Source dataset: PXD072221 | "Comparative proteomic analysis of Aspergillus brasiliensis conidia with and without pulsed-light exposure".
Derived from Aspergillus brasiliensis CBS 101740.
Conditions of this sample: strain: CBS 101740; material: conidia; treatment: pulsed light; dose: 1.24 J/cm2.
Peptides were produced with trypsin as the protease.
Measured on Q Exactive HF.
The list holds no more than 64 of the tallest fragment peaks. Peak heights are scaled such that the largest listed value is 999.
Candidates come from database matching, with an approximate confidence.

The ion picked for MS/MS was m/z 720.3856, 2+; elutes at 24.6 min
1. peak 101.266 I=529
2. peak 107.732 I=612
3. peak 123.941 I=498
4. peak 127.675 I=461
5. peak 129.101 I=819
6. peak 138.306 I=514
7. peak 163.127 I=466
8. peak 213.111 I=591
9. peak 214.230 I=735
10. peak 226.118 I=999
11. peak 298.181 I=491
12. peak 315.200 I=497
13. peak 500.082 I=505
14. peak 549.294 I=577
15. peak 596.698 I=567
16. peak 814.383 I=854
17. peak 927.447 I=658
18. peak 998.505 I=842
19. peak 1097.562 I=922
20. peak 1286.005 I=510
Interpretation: GSVVVALAHSNTER (probable, 90%)
Mass error: +2.6 ppm
Matched intensity: 38%
Bond coverage: 4 of 13
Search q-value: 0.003
Order taken from the database: G1-V4, A8-R14
Explained peaks:
1. peak 101.266 I=529 "n/a"
2. peak 107.732 I=612 "n/a"
3. peak 123.941 I=498 "n/a"
4. peak 127.675 I=461 "n/a"
5. peak 129.101 I=819 "n/a"
6. peak 138.306 I=514 "n/a"
7. peak 163.127 I=466 "n/a"
8. peak 213.111 I=591 "n/a"
9. peak 214.230 I=735 "n/a"
10. peak 226.118 I=999 "b3-H2O"
11. peak 298.181 I=491 "n/a"
12. peak 315.200 I=497 "n/a"
13. peak 500.082 I=505 "n/a"
14. peak 549.294 I=577 "y10^2"
15. peak 596.698 I=567 "n/a"
16. peak 814.383 I=854 "y7"
17. peak 927.447 I=658 "y8"
18. peak 998.505 I=842 "y9"
19. peak 1097.562 I=922 "y10"
20. peak 1286.005 I=510 "n/a"